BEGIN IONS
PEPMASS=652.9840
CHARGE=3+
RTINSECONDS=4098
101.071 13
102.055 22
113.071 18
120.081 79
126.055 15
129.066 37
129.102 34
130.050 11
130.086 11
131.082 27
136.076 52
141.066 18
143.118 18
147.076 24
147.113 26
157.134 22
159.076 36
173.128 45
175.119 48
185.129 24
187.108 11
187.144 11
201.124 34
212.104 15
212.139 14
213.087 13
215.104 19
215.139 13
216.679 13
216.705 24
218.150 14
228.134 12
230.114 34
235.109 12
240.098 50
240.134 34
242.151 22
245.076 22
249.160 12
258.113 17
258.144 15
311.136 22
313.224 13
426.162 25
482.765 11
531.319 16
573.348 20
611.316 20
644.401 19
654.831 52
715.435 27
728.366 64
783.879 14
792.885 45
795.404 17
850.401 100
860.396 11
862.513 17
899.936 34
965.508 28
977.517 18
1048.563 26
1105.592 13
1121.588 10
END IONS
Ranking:
1) GTVDEFSGAEYIDELRR [0.99]
Elemental formula: C84H129N23O31
Monoisotopic mass: 1955.9225 Da
Precursor error: +3.9 ppm
Intensity explained: 55%
Cleavages seen: 9 of 16
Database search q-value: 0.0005
Source protein: Xaa-Pro aminopeptidase 2 (Xpnpep2, B1AVD1)
Location: 390-406
Protein's organism: Mus musculus
Order taken from the database: G1-T2, G8-E10, Y11-D13, E14-R16
Ion assignments: GA-CO internal = 101.07, imm(E) = 102.06, imm(F) = 120.08, GA internal = 129.07, a2 = 131.08, imm(Y) = 136.08, b2-H2O = 141.07, b2 = 159.08, TV-CO internal = 173.13, y1 = 175.12, VD-CO internal = 187.11, TV internal = 201.12, VD internal = 215.10, FS internal = 235.11, b3-H2O = 240.13, DE internal = 245.08, b3 = 258.14, y7(2+) = 482.77, y4 = 573.35, y10(2+) = 611.32, y11(2+) = 654.83, y12(2+) = 728.37, y13-H2O(2+) = 783.88, y13(2+) = 792.89, y14(2+) = 850.40, y15(2+) = 899.94

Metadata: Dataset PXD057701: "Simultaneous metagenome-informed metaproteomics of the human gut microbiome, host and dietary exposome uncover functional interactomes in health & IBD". The study's record names Homo sapiens and Mus musculus. Cleaved with trypsin. The technique used to fragment the peptides was HCD.